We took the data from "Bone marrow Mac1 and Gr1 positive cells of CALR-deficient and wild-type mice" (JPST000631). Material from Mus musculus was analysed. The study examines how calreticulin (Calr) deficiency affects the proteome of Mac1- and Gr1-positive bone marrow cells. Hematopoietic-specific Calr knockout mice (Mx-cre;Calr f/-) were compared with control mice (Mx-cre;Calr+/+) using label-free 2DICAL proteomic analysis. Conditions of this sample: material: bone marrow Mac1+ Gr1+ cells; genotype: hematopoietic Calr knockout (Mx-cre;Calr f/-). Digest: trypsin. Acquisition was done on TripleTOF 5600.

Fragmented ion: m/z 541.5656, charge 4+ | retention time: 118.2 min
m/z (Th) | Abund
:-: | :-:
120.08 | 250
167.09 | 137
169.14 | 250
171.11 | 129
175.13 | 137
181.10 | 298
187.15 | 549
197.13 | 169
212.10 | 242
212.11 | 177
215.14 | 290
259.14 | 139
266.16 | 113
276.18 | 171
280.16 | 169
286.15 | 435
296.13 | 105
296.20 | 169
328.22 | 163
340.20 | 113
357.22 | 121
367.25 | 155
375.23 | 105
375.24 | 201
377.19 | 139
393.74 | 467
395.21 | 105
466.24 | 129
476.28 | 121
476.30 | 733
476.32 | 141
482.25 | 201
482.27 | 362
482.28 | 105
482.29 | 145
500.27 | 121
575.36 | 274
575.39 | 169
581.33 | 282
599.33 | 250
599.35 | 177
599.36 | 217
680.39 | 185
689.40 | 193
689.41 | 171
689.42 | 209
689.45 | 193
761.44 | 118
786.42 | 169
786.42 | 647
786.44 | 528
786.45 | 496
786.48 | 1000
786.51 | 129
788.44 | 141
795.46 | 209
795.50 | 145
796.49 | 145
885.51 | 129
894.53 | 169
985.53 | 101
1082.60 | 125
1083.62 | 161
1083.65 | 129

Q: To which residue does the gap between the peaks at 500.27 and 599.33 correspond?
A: gap=99.06; residue=valine (V); residue mass=99.07

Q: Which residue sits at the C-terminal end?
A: Arginine, written R.

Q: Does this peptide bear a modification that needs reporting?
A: No, nothing to report.

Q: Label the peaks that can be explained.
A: 276.18 is y2; 375.23 is y3; 476.28 is y4; 575.36 is y5; 689.40 is y6; 786.45 is y7; 393.74 is y7^2; 885.51 is y8; 1083.62 is y10; 215.14 is b2; 328.22 is b3; 500.27 is b5; 599.33 is b6; 795.46 is b8; 894.53 is b9; 259.14 is y2-NH3; 357.22 is y3-H2O; 197.13 is b2-H2O; 482.27 is b5-H2O; 581.33 is b6-H2O; 187.15 is a2; 296.20 is internal VPV

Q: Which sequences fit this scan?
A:
#1 TLLGDVPVVADPTVPNVTVTR	99%

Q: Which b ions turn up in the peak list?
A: b2, b3, b5, b6, b8 and b9.

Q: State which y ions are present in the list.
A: y2, y3, y4, y5, y6, y7, y8 and y10.

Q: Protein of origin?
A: Rho GDP-dissociation inhibitor 2 (Arhgdib, Q61599), residues 50 to 70.